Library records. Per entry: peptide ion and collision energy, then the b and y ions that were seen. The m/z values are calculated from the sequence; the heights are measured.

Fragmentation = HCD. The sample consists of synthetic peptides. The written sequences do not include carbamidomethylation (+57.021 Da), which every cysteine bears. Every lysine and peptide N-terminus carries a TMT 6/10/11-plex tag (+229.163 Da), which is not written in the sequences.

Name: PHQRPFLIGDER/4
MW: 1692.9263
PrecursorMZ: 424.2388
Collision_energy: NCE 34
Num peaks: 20
175.119 19 y1
210.098 1 y3²⁺
232.645 4 b2²⁺
250.152 2 b4³⁺
282.503 5 b5³⁺
295.151 1 y5²⁺
296.674 1 b3²⁺
304.162 100 y2
331.526 16 b6³⁺
369.220 3 b7³⁺
374.724 11 b4²⁺
419.188 5 y3
423.251 5 b5²⁺
464.282 3 b2
476.210 47 y4
496.785 79 b6²⁺
553.327 38 b7²⁺
589.294 11 y5
592.340 1 b3
615.833 2 y10²⁺

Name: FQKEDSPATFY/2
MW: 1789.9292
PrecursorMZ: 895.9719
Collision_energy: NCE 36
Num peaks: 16
182.081 2 y1
329.150 4 y2
377.239 8 b1
505.297 8 b2
553.816 100 b5²⁺
597.332 23 b6²⁺
645.858 10 b7²⁺
681.377 29 b8²⁺
731.901 12 b9²⁺
805.435 2 b10²⁺
862.555 3 b3
991.598 3 b4
1106.625 13 b5
1193.657 4 b6
1290.709 1 b7
1361.747 2 b8

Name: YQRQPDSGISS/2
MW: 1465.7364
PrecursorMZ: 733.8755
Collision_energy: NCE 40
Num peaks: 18
106.050 5 y1
193.082 21 y2
393.234 20 b1
451.756 4 b5²⁺
509.269 100 b6²⁺
521.292 18 b2
552.785 15 b7²⁺
581.296 55 b8²⁺
637.838 13 b9²⁺
662.299 5 y7
677.393 16 b3
681.354 9 b10²⁺
805.452 3 b4
946.459 3 y9
1017.531 8 b6
1074.517 5 y10
1104.564 2 b7
1161.585 11 b8

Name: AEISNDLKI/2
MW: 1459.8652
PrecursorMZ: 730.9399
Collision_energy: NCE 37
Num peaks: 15
301.207 48 b1
430.250 100 b2
489.360 43 y2
543.334 33 b3
602.444 71 y3
630.366 14 b4
665.393 33 b8²⁺
717.471 10 y4
744.409 10 b5
831.514 10 y5
859.436 71 b6
918.546 24 y6
972.520 14 b7
1031.630 14 y7
1160.672 10 y8

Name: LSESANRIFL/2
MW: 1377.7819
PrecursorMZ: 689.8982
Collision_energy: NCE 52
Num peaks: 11
132.102 7 y1
279.170 25 y2
343.254 100 b1
430.286 65 b2
548.355 5 y4
559.329 100 b3
646.361 92 b4
717.398 28 b5
820.468 8 y7
831.441 27 b6
1036.542 3 y9

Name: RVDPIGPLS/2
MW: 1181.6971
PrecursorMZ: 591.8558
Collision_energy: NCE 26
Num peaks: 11
316.187 11 y3
373.208 17 y4
386.271 2 b1
405.755 10 b5²⁺
434.266 9 b6²⁺
482.793 24 b7²⁺
485.340 1 b2
539.335 72 b8²⁺
600.367 100 b3
810.503 11 b5
867.525 11 b6